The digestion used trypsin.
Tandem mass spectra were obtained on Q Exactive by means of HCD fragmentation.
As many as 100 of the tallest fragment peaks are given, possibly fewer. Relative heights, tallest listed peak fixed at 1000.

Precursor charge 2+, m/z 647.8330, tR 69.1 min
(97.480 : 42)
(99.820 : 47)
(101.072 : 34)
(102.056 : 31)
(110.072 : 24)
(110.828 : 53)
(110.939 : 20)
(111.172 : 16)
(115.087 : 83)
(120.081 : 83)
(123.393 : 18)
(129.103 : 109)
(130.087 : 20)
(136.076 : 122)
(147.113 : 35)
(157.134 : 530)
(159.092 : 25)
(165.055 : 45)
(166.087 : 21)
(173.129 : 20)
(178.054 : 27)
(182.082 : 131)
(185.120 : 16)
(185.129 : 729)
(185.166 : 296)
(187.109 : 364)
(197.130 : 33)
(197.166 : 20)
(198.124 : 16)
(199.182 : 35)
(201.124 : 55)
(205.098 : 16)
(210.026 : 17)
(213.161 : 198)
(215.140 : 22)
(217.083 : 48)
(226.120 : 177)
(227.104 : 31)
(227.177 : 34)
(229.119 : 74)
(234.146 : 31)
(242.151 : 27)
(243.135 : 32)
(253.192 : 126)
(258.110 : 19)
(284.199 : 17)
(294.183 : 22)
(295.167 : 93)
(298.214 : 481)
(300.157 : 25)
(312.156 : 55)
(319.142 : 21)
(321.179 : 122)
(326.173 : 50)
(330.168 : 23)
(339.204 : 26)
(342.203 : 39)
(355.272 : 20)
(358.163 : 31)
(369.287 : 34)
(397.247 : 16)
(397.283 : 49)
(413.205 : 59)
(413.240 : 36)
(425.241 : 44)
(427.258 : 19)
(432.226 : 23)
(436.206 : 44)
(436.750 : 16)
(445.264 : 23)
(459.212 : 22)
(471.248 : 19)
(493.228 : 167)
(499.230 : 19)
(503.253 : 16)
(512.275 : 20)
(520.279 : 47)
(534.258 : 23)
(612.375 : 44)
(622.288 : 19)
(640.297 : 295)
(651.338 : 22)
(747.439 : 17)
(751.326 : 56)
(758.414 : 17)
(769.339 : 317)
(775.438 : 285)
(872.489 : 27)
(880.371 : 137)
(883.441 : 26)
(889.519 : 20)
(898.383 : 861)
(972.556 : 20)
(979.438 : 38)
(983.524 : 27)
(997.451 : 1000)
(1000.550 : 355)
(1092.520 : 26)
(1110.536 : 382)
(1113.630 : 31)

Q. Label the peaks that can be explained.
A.
147.113 y1 +K
234.146 y2 +S
321.179 y3 +S
436.206 y4 +D
493.228 y5 +G
640.297 y6 +F
769.339 y7 +E
898.383 y8 +E
997.451 y9 +V
499.230 y9^2+
1110.536 y10 +I
185.129 b2 +AL
298.214 b3 +I
397.283 b4 +V
129.103 y1-H2O
130.087 y1-NH3
622.288 y6-H2O
751.326 y7-H2O
880.371 y8-H2O
979.438 y9-H2O
1092.520 y10-H2O
157.134 a2
369.287 a4
185.166 int IV-CO
199.182 int LI-CO
201.124 int VE-CO
205.098 int FG
213.161 int IV
227.177 int LI
229.119 int VE
342.203 int IVE
358.163 int VEE
471.248 int IVEE
102.056 immonium E
120.081 immonium F

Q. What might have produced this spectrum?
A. ALIVEEFGDSSK [very high]

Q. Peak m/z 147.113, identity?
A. Peak at m/z 147.113, assigned y1: the last residue (K), charge 1+.

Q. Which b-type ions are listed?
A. b2, b3 and b4.